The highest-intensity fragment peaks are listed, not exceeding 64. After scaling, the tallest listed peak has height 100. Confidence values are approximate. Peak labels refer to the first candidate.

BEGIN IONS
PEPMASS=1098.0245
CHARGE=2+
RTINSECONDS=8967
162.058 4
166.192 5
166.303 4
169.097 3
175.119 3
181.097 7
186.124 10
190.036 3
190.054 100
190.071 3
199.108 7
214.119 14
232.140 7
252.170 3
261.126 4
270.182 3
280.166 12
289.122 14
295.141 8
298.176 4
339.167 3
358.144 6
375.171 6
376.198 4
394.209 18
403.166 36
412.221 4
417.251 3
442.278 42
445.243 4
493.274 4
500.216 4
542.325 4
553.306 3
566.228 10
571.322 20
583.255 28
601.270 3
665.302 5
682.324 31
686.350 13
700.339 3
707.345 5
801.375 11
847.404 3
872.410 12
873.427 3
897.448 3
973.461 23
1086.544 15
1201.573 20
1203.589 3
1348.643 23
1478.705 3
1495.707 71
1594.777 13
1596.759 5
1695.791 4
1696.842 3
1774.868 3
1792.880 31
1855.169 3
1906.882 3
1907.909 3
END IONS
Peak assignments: a1+ 162.06, y1+ 175.12, int PT-H2O 181.10, int VN-CO 186.12, b1+ 190.05, int PT 199.11, int VN 214.12, y2+ 232.14, a2+ 261.13, int PTV-H2O 280.17, b2+ 289.12, int PTV 298.18, b3-CH4SO+ 339.17, a3+ 375.17, b3+ 403.17, int VNPT 412.22, y4+ 442.28, int PTVF 445.24, b4+ 500.22, y5-H2O+ 553.31, y5+ 571.32, b5-H2O+ 583.26, b5+ 601.27, b6-H2O+ 682.32, y6+ 686.35, b6+ 700.34, int PTVFFD 707.35, y7+ 801.38, b7+ 847.40, y8+ 872.41, y9+ 973.46, y10+ 1086.54, y11+ 1201.57, y12+ 1348.64, y13+ 1495.71, y14+ 1594.78, y16-H2O+ 1774.87, y16+ 1792.88
Match: [Acetyl]-M[Oxidation]VNPTVFFDITADDEPLGR, probability 0.99
Elemental formula: C97H147N23O33S; Theoretical neutral mass: 2194.0252 Da; Precursor mass error: +4.2 ppm; Intensity explained: 83%; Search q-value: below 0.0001; Protein: Peptidyl-prolyl cis-trans isomerase A (Ppia, P17742); Species: Mus musculus; Observed mass: 2194.034 Da; Order not fixed by the main ion series: P16-L17

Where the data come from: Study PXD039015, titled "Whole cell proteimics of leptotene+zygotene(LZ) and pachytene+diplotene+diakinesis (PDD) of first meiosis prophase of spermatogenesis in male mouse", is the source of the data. The sample was sourced from Mus musculus. The enzyme used for digestion was trypsin. Instrument: Q Exactive Plus; fragmentation: HCD.